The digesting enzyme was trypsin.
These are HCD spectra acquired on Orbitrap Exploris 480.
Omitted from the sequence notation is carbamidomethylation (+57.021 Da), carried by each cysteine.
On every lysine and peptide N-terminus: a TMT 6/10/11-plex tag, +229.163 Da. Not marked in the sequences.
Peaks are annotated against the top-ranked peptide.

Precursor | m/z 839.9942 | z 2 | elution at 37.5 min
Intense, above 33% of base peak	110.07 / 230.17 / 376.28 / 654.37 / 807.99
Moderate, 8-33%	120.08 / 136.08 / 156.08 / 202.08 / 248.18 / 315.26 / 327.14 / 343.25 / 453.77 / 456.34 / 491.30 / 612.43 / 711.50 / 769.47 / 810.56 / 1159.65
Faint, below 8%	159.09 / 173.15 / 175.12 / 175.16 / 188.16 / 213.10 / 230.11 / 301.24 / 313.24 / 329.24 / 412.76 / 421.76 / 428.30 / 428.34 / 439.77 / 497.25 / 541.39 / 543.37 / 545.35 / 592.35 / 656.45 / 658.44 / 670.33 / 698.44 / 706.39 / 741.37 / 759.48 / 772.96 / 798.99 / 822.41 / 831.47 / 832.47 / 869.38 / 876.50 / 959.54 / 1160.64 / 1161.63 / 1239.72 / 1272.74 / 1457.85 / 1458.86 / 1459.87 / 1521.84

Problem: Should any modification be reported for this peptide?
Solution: Yes - oxidation on M5.

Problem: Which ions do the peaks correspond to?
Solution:
cleaved tag: 230.17
a1: 315.26
b1: 343.25
y1: 376.28
a2: 428.34
b2: 456.34
y2: 491.30
b3: 543.37
y3: 592.35
b4: 656.45
y4: 706.39
prec-CH4SO++: 807.99
y6: 876.50
y7-CH4SO: 959.54
y9-CH4SO: 1159.65
b10-CH4SO: 1239.72
y10-CH4SO: 1272.74

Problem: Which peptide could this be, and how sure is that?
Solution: LISLM(ox)GLNTDK (99%)

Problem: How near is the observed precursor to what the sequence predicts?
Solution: Theoretical m/z 839.9943; mass error -0.1 ppm.